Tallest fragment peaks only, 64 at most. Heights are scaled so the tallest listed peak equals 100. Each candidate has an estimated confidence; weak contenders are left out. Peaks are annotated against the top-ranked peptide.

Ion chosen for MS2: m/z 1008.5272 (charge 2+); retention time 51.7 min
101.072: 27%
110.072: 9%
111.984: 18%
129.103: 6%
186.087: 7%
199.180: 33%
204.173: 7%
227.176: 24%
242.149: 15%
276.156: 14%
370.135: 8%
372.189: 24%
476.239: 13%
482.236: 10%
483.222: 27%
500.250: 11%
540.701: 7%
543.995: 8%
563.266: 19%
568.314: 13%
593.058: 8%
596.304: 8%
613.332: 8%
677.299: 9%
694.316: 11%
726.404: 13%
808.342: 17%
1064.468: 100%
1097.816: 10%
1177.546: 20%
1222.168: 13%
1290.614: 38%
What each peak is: 101.072 -> Q immonium, 129.103 -> y1-H2O, 186.087 -> int. QG, 199.180 -> a2, 227.176 -> b2, 242.149 -> int. LQ, 276.156 -> y2, 372.189 -> int. GSNI, 476.239 -> y4, 563.266 -> y5, 596.304 -> b6-NH3, 613.332 -> b6, 694.316 -> y6, 726.404 -> b7, 808.342 -> y7, 1064.468 -> y10, 1177.546 -> y11, 1290.614 -> y12
Candidate sequences:
* ILQGSNILLGAQNMSAEEK (0.99)
Modified residues: none | Calculated monoisotopic mass: 2015.0357 Da | Precursor mass error: +2.0 ppm | Intensity explained: 71% | Bonds covered: 10 of 18 | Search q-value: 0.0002 | Observed mass: 2015.040 Da

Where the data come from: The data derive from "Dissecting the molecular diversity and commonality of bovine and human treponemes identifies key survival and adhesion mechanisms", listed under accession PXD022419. Digestion: trypsin. Spectra from Q Exactive.